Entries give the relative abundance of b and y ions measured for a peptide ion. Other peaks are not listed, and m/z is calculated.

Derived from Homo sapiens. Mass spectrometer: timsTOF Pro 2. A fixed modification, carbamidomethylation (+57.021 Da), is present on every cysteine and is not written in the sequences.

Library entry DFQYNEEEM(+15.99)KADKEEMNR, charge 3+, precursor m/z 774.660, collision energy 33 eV
263.103|798 b2
391.161|449 b3
554.225|110 b4
634.292|669 y10²⁺
678.288|183 y5
763.335|376 y12²⁺
806.383|532 y6
827.856|431 y13²⁺
884.877|541 y14²⁺
921.409|101 y7
966.409|999 y15²⁺
992.447|495 y8
1030.438|513 y16²⁺

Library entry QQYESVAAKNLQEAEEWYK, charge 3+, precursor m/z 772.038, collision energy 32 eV
257.124|324 b2
310.176|611 y2
496.255|435 y3
560.275|731 b10²⁺
598.285|268 y9²⁺
616.817|999 b11²⁺
625.298|324 y4
636.262|518 b5
655.307|481 y10²⁺
719.354|749 y11²⁺
745.368|342 b13²⁺
754.341|426 y5
754.873|518 y12²⁺
790.391|574 y13²⁺
825.378|851 y6
839.925|638 y14²⁺
877.405|250 b8
883.441|786 y15²⁺
947.963|694 y16²⁺
954.420|453 y7
1029.494|962 y17²⁺
1082.479|102 y8
1084.500|213 b18²⁺
1195.563|370 y9
1309.606|296 y10
1437.701|426 y11

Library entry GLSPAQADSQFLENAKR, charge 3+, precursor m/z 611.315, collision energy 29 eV
258.145|435 b3
426.235|367 b5
439.248|376 y7²⁺
488.294|296 y4
546.793|412 y9²⁺
604.307|116 y10²⁺
617.337|546 y5
625.330|273 b7
639.826|479 y11²⁺
703.855|287 y12²⁺
730.421|251 y6
739.373|582 y13²⁺
740.357|90 b8
787.900|999 y14²⁺
831.416|806 y15²⁺
877.489|58 y7
955.448|179 b10
1005.548|161 y8
1092.580|242 y9
1207.607|229 y10

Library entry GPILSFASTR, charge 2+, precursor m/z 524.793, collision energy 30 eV
268.166|234 b3
276.167|40 y2
363.199|76 y3
381.250|114 b4
434.236|95 y4
468.282|154 b5
581.304|294 y5
615.350|137 b6
668.336|999 y6
781.420|646 y7
894.504|163 y8
991.557|85 y9

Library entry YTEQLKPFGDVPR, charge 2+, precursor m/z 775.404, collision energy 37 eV
265.118|562 b2
371.240|239 y3
522.219|427 b4
543.289|489 y5
690.357|999 y6
787.410|541 y7
860.451|583 b7
915.505|583 y8
1028.589|104 y9
1179.568|229 b10

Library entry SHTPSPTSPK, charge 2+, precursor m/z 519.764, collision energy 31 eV
225.098|795 b2
326.146|235 b3
331.198|311 y3
432.245|321 y4
510.231|235 b5
529.298|245 y5
616.330|219 y6
708.331|224 b7
713.383|999 y7
814.430|764 y8
892.416|321 b9

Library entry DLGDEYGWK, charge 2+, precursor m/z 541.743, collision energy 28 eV
229.118|118 b2
286.140|95 b3
333.192|127 y2
390.214|81 y3
530.209|110 b5
553.277|158 y4
682.320|183 y5
750.294|74 b7
797.346|99 y6
854.368|999 y7
936.373|59 b8
967.452|230 y8

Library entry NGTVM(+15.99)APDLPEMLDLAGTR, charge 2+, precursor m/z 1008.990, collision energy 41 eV
276.167|430 y2
333.188|118 y3
404.225|269 y4
517.309|537 y5
519.223|408 b5
632.336|999 y6
745.420|516 y7
915.424|827 b9
1005.503|107 y9
1102.556|516 y10
1427.720|462 y13

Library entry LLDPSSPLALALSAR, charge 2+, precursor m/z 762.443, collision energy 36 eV
342.202|242 b3
446.272|525 y4
517.309|484 y5
526.287|383 b5
613.319|605 b6
630.393|232 y6
701.430|242 y7
814.515|535 y8
823.456|404 b8
894.493|414 b9
911.567|999 y9
998.599|101 y10
1182.684|848 y12
1297.711|666 y13
1410.795|282 y14

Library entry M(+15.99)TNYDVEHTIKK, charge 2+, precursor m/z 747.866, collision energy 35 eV
275.208|999 y2
363.133|302 b3
526.197|578 b4
626.398|403 y5
641.224|284 b5
755.441|422 y6
854.509|477 y7
969.536|192 y8
1107.441|449 b9
1220.525|321 b10
1246.643|202 y10

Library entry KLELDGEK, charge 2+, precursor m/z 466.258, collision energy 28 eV
333.177|891 y3
371.229|304 b3
448.204|676 y4
484.313|598 b4
561.288|245 y5
599.340|460 b5
656.361|392 b6
690.330|450 y6
785.404|333 b7
803.415|999 y7

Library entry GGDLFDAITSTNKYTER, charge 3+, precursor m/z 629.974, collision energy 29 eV
230.077|123 b3
304.162|76 y2
343.161|121 b4
405.209|41 y3
456.233|70 y7²⁺
490.230|105 b5
499.749|129 y8²⁺
550.273|297 y9²⁺
568.273|113 y4
605.257|53 b6
606.815|187 y10²⁺
642.333|301 y11²⁺
676.294|51 b7
699.847|999 y12²⁺
773.381|740 y13²⁺
789.378|22 b8
810.410|83 y6
829.923|124 y14²⁺
857.402|66 b16²⁺
887.436|110 y15²⁺
890.425|15 b9
911.458|161 y7
915.947|110 y16²⁺
998.490|139 y8
1099.538|111 y9
1212.622|32 y10
1283.659|41 y11
1398.686|20 y12